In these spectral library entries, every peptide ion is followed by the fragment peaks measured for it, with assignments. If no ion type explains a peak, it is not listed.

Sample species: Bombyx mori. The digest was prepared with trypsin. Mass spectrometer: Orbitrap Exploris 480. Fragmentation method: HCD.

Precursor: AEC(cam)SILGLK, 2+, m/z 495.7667
129.102 389 y1-H2O
130.086 210 y1-NH3
133.043 355 C(cam) immonium
147.113 615 y1
173.092 999 a2
173.129 81 internal SI-CO
201.088 348 b2
201.123 210 internal SI
248.070 91 internal C(cam)S
260.197 448 y2
317.218 493 y3
343.146 119 internal C(cam)SI-H2O
361.156 116 internal C(cam)SI
371.228 129 internal SILG
430.302 413 y4
543.388 105 y5
630.421 411 y6
790.450 566 y7
Probability: 99%

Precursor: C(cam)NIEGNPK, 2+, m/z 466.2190
102.055 137 E immonium
129.102 427 y1-H2O
130.087 154 y1-NH3
133.043 690 a1
147.113 295 y1
226.155 164 y2-H2O
244.166 999 y2
258.055 186 b2-NH3
275.081 510 b2
371.139 85 b3-NH3
388.165 106 b3
415.231 393 y4
526.262 186 y5-H2O
544.271 530 y5
657.357 296 y6
754.376 114 y7-NH3
771.396 130 y7
Probability: 99%

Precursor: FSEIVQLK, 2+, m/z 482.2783
102.055 75 E immonium
120.081 999 F immonium
129.103 54 y1-H2O
130.086 52 y1-NH3
147.113 107 y1
207.113 190 a2
215.140 33 internal EI-CO
217.098 46 b2-H2O
228.135 78 internal VQ
235.108 70 b2
243.134 42 internal EI
260.198 67 y2
330.167 53 internal SEI
341.219 66 internal IVQ
346.141 55 b3-H2O
370.247 46 y3-H2O
371.231 60 y3-NH3
388.256 61 y3
429.233 39 internal SEIV
487.324 114 y4
600.408 79 y5
729.452 84 y6
816.481 165 y7
Probability: 99%